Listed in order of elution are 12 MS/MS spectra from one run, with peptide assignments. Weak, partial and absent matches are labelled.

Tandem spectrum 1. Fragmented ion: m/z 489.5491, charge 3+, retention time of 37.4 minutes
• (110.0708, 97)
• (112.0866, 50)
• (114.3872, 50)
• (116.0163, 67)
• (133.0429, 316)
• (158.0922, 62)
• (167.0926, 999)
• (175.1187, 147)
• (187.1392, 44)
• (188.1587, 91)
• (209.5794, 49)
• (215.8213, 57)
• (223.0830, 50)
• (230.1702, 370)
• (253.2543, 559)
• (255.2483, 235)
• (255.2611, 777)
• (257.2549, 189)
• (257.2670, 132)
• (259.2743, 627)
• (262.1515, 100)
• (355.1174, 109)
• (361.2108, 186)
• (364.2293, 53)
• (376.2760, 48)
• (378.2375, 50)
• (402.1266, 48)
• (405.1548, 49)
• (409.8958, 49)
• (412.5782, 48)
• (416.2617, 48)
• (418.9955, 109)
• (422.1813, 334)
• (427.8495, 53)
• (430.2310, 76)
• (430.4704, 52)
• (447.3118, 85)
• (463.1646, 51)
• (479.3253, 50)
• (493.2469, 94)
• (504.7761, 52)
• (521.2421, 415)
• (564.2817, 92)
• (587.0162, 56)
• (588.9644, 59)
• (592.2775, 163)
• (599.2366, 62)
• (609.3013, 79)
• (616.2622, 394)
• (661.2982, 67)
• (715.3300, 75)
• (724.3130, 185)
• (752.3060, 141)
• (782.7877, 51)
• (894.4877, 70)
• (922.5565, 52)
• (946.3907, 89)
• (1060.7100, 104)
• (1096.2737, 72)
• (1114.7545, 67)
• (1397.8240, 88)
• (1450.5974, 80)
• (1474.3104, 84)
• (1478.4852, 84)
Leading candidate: [+229.1629]-MC[+57.0215]AC[+57.0215]VH[+57.0215]C[+57.0215]SR (confidence 90%)
Elemental formula: C53[13C]4H96N19[15N]O17S4; Intensity explained: 37%; From protein: Myticin-A (P82103); Order not fixed by the main ion series: none
Annotation: b2 (521.24), y4 (616.26), intact tag (230.17), y3 (422.18), imm. C(cam) (133.04), b1 (361.21), a4 (724.31), b3 (592.28), y1 (175.12), b4 (752.31), y2 (262.15), imm. H (110.07), a2 (493.25), a3 (564.28), y7 (946.39), y5 (715.33), y1-NH3 (158.09), y4-NH3 (599.24), imm. R-NH3 (112.09), y3-NH3 (405.15)

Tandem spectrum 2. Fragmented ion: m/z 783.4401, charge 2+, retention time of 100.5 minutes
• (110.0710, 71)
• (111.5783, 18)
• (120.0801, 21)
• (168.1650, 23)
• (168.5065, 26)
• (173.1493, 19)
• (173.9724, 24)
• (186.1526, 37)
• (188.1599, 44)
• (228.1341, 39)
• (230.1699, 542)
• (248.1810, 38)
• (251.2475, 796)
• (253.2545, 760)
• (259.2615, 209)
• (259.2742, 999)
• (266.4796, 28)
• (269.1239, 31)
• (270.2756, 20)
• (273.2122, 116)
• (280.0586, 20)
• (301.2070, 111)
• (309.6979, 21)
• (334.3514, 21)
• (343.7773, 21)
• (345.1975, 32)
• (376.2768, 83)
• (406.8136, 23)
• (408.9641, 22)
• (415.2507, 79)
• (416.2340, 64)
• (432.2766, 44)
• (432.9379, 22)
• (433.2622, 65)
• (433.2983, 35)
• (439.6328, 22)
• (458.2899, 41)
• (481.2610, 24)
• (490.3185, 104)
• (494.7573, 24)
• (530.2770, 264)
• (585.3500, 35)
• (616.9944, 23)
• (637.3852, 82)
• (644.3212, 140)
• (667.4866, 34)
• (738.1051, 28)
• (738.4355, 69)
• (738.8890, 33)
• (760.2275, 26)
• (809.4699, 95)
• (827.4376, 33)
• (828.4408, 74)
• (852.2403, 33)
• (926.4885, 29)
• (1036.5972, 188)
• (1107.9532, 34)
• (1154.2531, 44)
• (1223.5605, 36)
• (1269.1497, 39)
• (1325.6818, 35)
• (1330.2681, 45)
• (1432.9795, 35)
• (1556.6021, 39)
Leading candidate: [+229.1629]-ANN[+0.9840]NIATFGGK[+229.1629] (confidence 80%) / [+229.1629]-AN[+0.9840]NNIATFGGK[+229.1629] (confidence 20%)
The fragments leave the site open.
From protein: Uncharacterized protein (MGAL_10B079475, A0A8B6GZT6)
Annotation (first sequence): intact tag (230.17), b3 (530.28), y8 (1036.60), b4 (644.32), a1 (273.21), b1 (301.21), y3 (490.32), y6 (809.47), y1 (376.28), y4 (637.39), b2 (415.25), b6 (828.44), y5 (738.44), y2 (433.30), imm. F (120.08)

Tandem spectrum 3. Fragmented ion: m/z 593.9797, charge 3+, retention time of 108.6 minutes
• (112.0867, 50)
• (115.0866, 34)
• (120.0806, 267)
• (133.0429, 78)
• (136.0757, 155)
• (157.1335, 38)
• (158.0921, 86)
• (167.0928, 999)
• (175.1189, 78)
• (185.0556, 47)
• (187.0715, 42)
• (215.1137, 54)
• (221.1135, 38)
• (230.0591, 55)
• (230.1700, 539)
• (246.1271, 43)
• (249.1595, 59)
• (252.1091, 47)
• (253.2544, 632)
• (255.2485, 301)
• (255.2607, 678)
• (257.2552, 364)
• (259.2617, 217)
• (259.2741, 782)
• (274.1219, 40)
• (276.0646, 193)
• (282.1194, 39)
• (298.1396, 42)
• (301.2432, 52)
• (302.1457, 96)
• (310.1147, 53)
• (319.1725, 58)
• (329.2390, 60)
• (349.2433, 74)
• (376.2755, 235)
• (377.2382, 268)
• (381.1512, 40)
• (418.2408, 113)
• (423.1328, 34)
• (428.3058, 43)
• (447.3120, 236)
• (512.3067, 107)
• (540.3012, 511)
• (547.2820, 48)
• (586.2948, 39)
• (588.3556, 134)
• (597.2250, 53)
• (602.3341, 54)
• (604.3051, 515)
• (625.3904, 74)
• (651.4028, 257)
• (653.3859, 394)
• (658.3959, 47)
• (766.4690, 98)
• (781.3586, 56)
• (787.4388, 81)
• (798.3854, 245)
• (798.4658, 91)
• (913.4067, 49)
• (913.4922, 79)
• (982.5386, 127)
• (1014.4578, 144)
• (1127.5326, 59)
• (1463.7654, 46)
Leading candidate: [+229.1629]-FYLITDH[+57.0215]GEVSGR (confidence 75%) / other (confidence 25%)
Annotation: intact tag (230.17), y6 (604.31), b2 (540.30), b3 (653.39), b1 (377.24), imm. F (120.08), y7 (798.39), imm. Y (136.08), y9 (1014.46), b6 (982.54), y4 (418.24), a2 (512.31), b4 (766.47), y3-NH3 (302.15), y1-NH3 (158.09), y1 (175.12), a3 (625.39), a1 (349.24), y10 (1127.53), y3 (319.17), y7-NH3 (781.36), y2-NH3 (215.11), imm. R-NH3 (112.09), y8 (913.41), y5 (547.28), int. H[+57.0215]GE (381.15), y6-H2O (586.29)

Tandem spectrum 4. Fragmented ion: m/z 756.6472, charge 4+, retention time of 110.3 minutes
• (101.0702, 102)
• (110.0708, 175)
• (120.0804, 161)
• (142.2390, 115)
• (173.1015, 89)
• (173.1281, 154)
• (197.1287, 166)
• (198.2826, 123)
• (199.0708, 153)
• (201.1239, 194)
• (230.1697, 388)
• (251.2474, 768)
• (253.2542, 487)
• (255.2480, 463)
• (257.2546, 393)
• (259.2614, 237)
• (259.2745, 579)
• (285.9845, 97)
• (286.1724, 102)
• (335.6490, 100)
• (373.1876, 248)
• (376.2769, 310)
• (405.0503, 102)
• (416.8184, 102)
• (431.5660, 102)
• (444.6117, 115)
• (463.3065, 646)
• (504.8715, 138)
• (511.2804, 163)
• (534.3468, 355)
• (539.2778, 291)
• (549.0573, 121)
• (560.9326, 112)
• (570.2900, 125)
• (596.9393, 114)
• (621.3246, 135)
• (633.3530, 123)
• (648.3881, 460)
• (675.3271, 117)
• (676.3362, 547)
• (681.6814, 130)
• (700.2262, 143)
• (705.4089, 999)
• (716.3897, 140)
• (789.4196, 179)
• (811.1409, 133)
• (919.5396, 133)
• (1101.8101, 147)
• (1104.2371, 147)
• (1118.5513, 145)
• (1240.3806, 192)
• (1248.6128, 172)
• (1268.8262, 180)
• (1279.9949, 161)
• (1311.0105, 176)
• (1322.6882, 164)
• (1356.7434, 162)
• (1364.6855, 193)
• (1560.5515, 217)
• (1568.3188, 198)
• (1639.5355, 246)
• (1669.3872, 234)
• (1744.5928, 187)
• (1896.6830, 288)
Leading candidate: [+229.1629]-N[+0.9840]GHHIQNSPFQITVGESELGNASK[+229.1629] (confidence 85%) / other (confidence 15%)
Elemental formula: C125[13C]8H209N35[15N]2O43; Intensity explained: 36%; From protein: Calponin-homology (CH) domain-containing protein (MGAL_10B092334B, A0A8B6CEG0); Order not fixed by the main ion series: N1-H3, Q6-S8, P9-L19
Annotation: y5 (705.41), y2 (463.31), b4 (676.34), y4 (648.39), intact tag (230.17), y3 (534.35), y1 (376.28), b3 (539.28), int. PFQ (373.19), b5 (789.42), imm. H (110.07), a3 (511.28), imm. F (120.08), b8 (1118.55), imm. Q (101.07)

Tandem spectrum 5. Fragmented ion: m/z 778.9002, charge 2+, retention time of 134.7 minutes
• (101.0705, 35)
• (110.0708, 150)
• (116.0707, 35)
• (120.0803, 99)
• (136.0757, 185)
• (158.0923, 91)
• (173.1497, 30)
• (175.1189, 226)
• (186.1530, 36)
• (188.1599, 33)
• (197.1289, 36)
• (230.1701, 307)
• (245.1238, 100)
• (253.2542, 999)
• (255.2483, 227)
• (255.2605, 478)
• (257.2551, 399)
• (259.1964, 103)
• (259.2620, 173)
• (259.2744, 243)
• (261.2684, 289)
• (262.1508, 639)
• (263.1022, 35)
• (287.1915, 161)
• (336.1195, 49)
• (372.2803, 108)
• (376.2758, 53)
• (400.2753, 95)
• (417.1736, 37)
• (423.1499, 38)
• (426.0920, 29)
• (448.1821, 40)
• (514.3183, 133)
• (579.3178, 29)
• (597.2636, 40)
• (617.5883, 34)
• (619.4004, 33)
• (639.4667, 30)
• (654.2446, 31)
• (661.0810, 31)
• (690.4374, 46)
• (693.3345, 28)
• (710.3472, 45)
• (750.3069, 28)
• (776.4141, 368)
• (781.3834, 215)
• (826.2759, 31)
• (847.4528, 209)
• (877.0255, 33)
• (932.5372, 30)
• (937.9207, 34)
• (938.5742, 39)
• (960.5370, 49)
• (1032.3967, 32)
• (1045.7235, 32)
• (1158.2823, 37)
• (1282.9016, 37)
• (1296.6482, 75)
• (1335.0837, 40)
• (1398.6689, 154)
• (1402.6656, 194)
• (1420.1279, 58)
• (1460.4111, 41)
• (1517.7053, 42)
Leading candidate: [+229.1629]-GINFDALYGDSR (confidence 99%)
Elemental formula: C66[13C]4H106N17[15N]O22; Intensity explained: 43%; Order not fixed by the main ion series: F4-D5, Y8-D10
Annotation: y2 (262.15), b5 (776.41), intact tag (230.17), y1 (175.12), y7 (781.38), b6 (847.45), imm. Y (136.08), b1 (287.19), b3 (514.32), a2 (372.28), a1 (259.20), y2-NH3 (245.12), imm. F (120.08), b2 (400.28), y1-NH3 (158.09), int. YGD (336.12), b7 (960.54), y6 (710.35), int. NFDA (448.18), y5 (597.26), int. YGDS (423.15), y4-NH3 (417.17), a7 (932.54)

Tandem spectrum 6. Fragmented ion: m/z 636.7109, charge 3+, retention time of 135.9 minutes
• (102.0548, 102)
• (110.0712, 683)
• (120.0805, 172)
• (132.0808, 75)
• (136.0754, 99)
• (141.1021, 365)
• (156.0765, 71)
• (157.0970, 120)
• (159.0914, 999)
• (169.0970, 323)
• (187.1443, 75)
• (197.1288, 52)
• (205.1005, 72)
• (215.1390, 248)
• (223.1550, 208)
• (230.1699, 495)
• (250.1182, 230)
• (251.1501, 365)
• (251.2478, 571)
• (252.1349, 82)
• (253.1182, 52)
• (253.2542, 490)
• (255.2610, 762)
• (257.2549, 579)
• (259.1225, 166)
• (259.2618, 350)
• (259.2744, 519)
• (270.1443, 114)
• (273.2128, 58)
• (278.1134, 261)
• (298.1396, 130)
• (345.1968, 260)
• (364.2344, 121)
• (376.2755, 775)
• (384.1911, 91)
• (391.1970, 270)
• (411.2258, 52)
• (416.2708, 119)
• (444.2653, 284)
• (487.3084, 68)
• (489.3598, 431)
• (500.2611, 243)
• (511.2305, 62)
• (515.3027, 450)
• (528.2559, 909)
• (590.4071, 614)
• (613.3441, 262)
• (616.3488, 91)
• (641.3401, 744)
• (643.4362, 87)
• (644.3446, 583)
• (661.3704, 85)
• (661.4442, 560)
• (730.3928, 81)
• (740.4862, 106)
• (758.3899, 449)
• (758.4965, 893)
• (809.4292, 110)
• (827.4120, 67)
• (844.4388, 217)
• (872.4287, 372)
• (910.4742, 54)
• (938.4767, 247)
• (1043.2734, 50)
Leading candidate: NYLHLPAEIVPATLK[+229.1629] (confidence 99%)
Elemental formula: C87[13C]4H147N20[15N]O23; Intensity explained: 47%; Order not fixed by the main ion series: N1-Y2, P6-A7, I9-V10
Annotation: b4 (528.26), y5 (758.50), y1 (376.28), b5 (641.34), imm. H (110.07), y3 (590.41), y4 (661.44), intact tag (230.17), y2 (489.36), b3 (391.20), a5 (613.34), b2 (278.11), b8 (938.48), a4 (500.26), a2 (250.12), int. PAE (298.14), int. LHL (364.23), int. PAT (270.14), b7 (809.43), y5-H2O (740.49), imm. E (102.05), imm. Y (136.08), y4-H2O (643.44), int. PAT-H2O (252.13), b4-NH3 (511.23), a8 (910.47), int. LPAE (411.23)

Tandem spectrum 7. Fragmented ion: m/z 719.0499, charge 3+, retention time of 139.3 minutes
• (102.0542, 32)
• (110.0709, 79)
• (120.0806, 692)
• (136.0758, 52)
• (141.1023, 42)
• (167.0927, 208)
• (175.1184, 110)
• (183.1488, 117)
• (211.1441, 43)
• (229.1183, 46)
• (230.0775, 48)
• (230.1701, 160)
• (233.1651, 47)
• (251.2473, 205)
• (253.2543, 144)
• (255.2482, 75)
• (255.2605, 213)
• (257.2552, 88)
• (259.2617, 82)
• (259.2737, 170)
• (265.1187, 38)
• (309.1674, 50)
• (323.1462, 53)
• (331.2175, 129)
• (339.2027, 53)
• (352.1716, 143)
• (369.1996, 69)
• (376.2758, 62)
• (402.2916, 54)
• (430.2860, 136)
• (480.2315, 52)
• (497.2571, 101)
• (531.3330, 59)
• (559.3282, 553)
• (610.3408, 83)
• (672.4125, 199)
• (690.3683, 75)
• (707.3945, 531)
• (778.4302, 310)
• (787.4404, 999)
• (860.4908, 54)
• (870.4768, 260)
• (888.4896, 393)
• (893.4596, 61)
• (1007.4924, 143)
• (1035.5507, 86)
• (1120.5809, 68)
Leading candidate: [+229.1629]-TVELDTFLNDAPIQH[+57.0215]R (confidence 90%)
Elemental formula: C92[13C]4H152N25[15N]O30; Intensity explained: 80%; From protein: Actin-modulator (MGAL_10B002664, A0A8B6D0L8); Order not fixed by the main ion series: none
Annotation: b5 (787.44), imm. F (120.08), b3 (559.33), y5 (707.39), b6 (888.49), y6 (778.43), b6-H2O (870.48), b4 (672.41), intact tag (230.17), y2-NH3 (352.17), y8 (1007.49), b2 (430.29), b1 (331.22), int. PI-CO (183.15), y1 (175.12), y3 (497.26), b7 (1035.55), y4 (610.34), imm. H (110.07), y5-NH3 (690.37), y2 (369.20), y9 (1120.58), y7 (893.46), a3 (531.33), a2 (402.29), a6 (860.49), int. PIQ (339.20), int. QH[+57.0215] (323.15), y3-NH3 (480.23), int. ND (230.08), int. VE (229.12), int. PI (211.14), imm. E (102.05)

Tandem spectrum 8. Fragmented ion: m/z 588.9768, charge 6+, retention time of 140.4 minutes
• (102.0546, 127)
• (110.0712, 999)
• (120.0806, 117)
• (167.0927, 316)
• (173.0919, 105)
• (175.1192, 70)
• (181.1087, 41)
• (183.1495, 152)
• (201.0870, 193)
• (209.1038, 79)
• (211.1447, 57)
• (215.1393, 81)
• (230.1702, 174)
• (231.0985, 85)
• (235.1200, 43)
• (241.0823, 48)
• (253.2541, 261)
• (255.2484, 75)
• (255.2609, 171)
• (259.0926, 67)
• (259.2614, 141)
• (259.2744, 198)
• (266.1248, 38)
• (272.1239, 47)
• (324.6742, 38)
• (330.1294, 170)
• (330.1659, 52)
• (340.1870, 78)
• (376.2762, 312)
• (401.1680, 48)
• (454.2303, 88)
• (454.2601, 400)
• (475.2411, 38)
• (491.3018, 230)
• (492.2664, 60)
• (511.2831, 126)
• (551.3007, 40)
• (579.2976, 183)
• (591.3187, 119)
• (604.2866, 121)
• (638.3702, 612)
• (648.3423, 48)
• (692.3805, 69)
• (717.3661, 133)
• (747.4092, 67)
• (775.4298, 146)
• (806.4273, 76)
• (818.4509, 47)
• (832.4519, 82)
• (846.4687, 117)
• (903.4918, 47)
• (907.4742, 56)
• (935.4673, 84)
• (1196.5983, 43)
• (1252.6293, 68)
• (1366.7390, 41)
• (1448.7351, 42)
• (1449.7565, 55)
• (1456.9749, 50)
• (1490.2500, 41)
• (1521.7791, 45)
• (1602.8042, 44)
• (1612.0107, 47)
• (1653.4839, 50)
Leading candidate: [+229.1629]-SHH[+57.0215]VAFSAELTHPIENIAAEEIAHFDK[+229.1629] (confidence 20%) / [+229.1629]-SH[+57.0215]HVAFSAELTHPIENIAAEEIAHFDK[+229.1629] (confidence 20%) / other (confidence 60%)
The fragments leave the site open.
Annotation (first sequence): imm. H (110.07), y3 (638.37), b2 (454.26), y1 (376.28), y2 (491.30), int. AE (201.09), intact tag (230.17), int. AEE (330.13), int. PI-CO (183.15), y4 (775.43), imm. E (102.05), imm. F (120.08), y5 (846.47), int. AE-CO (173.09), int. PIEN (454.23), int. EE-CO (231.10), int. LT (215.14), int. AH (209.10), int. PIE (340.19), b9 (1252.63), int. EE (259.09), b4 (747.41), int. PI (211.14), b14++ (907.47), int. AAEE (401.17), b3 (648.34), int. EE-H2O (241.08), int. AAE (272.12), b5 (818.45), int. HP (235.12), b11-H2O (1448.74), int. AH-CO (181.11), b3++ (324.67)

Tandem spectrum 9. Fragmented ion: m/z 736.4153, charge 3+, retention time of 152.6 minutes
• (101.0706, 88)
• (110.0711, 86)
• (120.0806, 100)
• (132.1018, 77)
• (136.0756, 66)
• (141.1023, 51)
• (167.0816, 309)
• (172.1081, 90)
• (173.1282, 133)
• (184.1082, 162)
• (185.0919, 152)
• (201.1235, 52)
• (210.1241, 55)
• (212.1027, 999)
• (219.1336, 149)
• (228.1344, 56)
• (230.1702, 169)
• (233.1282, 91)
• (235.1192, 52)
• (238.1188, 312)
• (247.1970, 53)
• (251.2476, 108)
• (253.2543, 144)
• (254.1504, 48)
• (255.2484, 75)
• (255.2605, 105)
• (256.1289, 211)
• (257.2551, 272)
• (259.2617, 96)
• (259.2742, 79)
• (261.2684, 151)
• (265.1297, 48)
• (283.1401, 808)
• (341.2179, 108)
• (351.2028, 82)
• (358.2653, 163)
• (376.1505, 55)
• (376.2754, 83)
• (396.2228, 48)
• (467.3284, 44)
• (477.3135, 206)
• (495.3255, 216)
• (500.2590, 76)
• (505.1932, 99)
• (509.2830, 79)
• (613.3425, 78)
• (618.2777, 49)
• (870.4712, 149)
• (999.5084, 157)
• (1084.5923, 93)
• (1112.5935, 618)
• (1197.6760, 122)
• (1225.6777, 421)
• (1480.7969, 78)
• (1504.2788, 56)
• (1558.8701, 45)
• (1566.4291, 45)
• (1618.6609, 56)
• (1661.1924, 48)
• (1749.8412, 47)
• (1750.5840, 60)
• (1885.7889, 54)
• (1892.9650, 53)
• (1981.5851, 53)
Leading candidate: K[+229.1629]HPYDELLPSAIPNAISI (confidence 85%) / other (confidence 15%)
Elemental formula: C99[13C]4H164N23[15N]O29; Intensity explained: 49%; From protein: Arachidonate 5-lipoxygenase (MGAL_10B037563, A0A8B6EVT8); Order not fixed by the main ion series: K1-H2, P3-D5, P9-A11, I12-I16
Annotation: int. PNA (283.14), b7 (1112.59), b8 (1225.68), int. PSA-H2O (238.12), b2 (495.33), int. PSA (256.13), b2-H2O (477.31), intact tag (230.17), b6 (999.51), y2 (219.13), b5 (870.47), a8 (1197.68), int. PYDE (505.19), a7 (1084.59), imm. H (110.07), b11 (1480.80), b8++ (613.34), y1 (132.10), b6++ (500.26), imm. Y (136.08), int. PYD (376.15), y2-H2O (201.12), int. PYDEL (618.28), int. AIPN (396.22), a2 (467.33)

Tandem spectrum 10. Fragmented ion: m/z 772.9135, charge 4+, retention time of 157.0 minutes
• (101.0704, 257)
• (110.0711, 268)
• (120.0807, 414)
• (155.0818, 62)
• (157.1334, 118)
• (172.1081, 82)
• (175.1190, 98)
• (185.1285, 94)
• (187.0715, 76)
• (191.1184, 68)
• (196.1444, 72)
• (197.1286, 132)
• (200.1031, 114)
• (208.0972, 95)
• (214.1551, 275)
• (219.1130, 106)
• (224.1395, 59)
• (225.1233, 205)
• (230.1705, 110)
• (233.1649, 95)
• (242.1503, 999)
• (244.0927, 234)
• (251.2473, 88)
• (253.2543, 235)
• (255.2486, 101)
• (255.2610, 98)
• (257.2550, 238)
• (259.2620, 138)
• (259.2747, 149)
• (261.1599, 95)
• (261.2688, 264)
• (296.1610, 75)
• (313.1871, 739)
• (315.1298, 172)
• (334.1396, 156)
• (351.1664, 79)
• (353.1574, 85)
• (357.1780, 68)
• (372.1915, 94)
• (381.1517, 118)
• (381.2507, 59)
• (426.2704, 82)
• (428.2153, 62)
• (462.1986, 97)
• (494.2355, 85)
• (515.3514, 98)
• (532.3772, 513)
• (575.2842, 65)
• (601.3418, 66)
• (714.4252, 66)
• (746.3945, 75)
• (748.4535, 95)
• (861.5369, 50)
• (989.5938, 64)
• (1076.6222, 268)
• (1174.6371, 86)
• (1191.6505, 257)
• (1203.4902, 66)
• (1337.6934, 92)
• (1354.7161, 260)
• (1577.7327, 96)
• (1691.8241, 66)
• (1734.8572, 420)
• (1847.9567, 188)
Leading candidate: IQALQLFADQLIGGEHYDSGAITDK[+229.1629]R (confidence 99%)
Elemental formula: C134[13C]4H219N36[15N]O43; Intensity explained: 76%; From protein: Spectrin alpha (MGAL_10B045158, A0A8B6D810); Order not fixed by the main ion series: I1-Q2, Q5-L11, G13-E15, G20-A21, T23-D24
Annotation: b2 (242.15), b3 (313.19), y2 (532.38), y14 (1734.86), imm. F (120.08), a2 (214.16), imm. H (110.07), y8 (1076.62), y10 (1354.72), imm. Q (101.07), y9 (1191.65), int. DQ (244.09), b2-NH3 (225.12), y15 (1847.96), int. ADQ (315.13), int. FAD (334.14), int. GGEH (381.15), int. AL-CO (157.13), int. QA (200.10), intact tag (230.17), int. FA (219.11), y2-NH3 (515.35), y1 (175.12), int. FADQ (462.20), y4 (748.45), int. LF (261.16), int. LF-CO (233.16), int. AL (185.13), y10-NH3 (1337.69), y9-NH3 (1174.64), int. QA-CO (172.11), b4 (426.27), int. AD (187.07), b3-NH3 (296.16), y11++ (746.39), int. DQL (357.18), int. FA-CO (191.12), y7 (989.59), int. ADQL (428.22), b2-H2O (224.14), y5 (861.54)

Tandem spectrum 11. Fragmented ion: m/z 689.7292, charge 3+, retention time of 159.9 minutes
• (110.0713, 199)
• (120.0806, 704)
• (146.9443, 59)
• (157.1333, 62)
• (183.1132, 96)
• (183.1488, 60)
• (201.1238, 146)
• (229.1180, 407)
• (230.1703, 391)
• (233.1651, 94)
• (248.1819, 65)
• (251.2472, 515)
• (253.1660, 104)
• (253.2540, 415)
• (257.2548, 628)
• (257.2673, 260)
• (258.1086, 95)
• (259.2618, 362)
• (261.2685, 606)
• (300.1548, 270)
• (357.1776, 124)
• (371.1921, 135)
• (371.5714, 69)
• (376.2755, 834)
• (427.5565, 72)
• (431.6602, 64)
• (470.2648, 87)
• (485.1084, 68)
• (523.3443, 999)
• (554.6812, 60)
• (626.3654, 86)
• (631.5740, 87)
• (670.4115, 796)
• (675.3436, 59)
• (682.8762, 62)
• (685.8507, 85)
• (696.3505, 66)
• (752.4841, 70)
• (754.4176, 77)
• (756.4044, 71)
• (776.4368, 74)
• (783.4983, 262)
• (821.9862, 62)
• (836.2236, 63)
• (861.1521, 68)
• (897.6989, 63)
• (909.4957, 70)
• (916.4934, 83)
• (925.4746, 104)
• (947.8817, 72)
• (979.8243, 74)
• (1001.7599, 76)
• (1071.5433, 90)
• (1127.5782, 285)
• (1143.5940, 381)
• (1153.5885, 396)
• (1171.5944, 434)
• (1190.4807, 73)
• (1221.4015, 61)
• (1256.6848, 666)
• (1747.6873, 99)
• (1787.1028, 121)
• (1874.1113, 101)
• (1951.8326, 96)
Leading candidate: IDAAVIRDDTTILFFK[+229.1629] (confidence 99%)
Elemental formula: C93[13C]4H156N21[15N]O27; Intensity explained: 48%; From protein: Matrix metalloproteinase-14 (Membrane-inserted) (MGAL_10B064187, A0A8B6GWE8); Order not fixed by the main ion series: I1-D2, I6-T11
Annotation: y2 (523.34), y1 (376.28), y3 (670.41), imm. F (120.08), b11 (1171.59), b2 (229.12), b11-H2O (1153.59), intact tag (230.17), a11 (1143.59), b3 (300.15), y4 (783.50), a2 (201.12), b4 (371.19), int. DAAV (357.18), int. DAA (258.11), b5 (470.26)

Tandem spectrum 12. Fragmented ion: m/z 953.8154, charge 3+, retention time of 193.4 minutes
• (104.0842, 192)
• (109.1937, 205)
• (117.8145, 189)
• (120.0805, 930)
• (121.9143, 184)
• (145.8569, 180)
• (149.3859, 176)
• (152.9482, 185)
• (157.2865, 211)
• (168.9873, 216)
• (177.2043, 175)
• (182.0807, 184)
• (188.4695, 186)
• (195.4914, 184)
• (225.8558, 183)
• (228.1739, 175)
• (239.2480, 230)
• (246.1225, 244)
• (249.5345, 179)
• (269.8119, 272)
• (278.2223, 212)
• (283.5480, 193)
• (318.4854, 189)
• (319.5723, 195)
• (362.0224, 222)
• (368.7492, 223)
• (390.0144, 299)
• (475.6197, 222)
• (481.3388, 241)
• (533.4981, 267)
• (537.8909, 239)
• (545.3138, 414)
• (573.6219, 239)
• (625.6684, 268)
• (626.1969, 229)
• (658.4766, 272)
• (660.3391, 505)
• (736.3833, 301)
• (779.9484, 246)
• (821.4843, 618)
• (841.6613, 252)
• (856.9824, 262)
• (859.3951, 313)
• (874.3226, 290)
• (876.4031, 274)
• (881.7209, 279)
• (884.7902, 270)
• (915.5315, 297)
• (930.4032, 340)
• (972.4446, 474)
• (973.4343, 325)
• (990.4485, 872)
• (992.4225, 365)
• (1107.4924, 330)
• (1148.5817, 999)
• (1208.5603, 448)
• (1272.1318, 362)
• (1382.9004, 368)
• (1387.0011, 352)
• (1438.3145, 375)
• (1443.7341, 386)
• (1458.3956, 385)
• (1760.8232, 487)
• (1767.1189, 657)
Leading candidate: [+229.1629]-VTDN[+0.9840]GDGTFAVQYIPDDLGTYVLR (confidence 90%)
Elemental formula: C125[13C]4H196N29[15N]O43; Intensity explained: 28%; From protein: Calponin-homology (CH) domain-containing protein (MGAL_10B092334B, A0A8B6CEG0); Order not fixed by the main ion series: V1-D3, G5-T8, F9-A10, V11-I14, P15-D17, L18-R24
Annotation: y10 (1148.58), imm. F (120.08), b8 (990.45), y7 (821.48), b4 (660.34), b8-H2O (972.44), b10 (1208.56), b3 (545.31), b8-NH3 (973.43)

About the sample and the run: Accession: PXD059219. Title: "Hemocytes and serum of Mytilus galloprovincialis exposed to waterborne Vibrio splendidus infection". The analysed material came from Mytilus galloprovincialis. Mediterranean mussels were challenged with waterborne Vibrio splendidus for 24 hours and hemolymph proteomes were compared with unchallenged controls. Hemocytes and serum were analysed separately, each as a TMT 10-plex of 5 control and 5 infected pools, fractionated into 8 high-pH fractions. Conditions of this sample: run type: fraction series; material: hemocytes; tmt mix: 5 control and 5 Vibrio splendidus infected pools; fraction: high pH fraction 5. The proteins underwent trypsin digestion. Instrument used: LTQ Orbitrap Elite.